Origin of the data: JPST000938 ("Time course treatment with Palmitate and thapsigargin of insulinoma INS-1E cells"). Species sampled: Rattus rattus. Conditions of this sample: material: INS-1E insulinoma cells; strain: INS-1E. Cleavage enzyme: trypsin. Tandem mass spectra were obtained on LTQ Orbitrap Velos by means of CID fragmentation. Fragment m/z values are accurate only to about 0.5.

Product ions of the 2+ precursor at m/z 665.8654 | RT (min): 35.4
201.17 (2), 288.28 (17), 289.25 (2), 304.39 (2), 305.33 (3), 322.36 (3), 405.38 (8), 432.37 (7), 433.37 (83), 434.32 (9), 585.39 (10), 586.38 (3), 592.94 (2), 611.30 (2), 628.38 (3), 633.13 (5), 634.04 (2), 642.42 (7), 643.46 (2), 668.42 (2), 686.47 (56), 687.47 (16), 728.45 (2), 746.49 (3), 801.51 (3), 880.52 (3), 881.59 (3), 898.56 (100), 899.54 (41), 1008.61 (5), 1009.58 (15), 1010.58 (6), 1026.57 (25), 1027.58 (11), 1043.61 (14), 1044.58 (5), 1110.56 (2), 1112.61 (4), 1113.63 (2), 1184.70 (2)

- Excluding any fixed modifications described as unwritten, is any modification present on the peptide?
  Yes, it carries an iTRAQ 8-plex tag on the N-terminus.

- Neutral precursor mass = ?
  From (m/z − 1.00728) × 2 we get 1329.716 Da.

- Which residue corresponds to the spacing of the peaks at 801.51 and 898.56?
  The step is 97.05; proline (P) has residue mass 97.05 and matches it.

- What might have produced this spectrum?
  [+304.2054]-QPDTPAELR, probability 99%

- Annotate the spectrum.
  y2 (288.28); a1 (405.38); b1 (433.37); b1 isotope (434.32); y5 (585.39); y5 isotope (586.38); b3-NH3 (628.38); y6-H2O (668.42); y6 (686.47); y6 isotope (687.47); b4-H2O (728.45); b4 (746.49); y7 (801.51); y8-H2O (880.52); y8 (898.56); y8 isotope (899.54); b7-NH3 (1026.57); b7-NH3 isotope (1027.58); b7 (1043.61); b7 isotope (1044.58)

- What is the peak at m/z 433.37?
  m/z 433.37 corresponds to b1, i.e. the first residue (Q), charge 1+.

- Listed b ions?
  b1, b4 and b7.

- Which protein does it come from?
  Maleylacetoacetate isomerase (Gstz1, P57113, Rattus norvegicus), residues 207 to 215.

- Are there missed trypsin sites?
  Missed cleavages: none.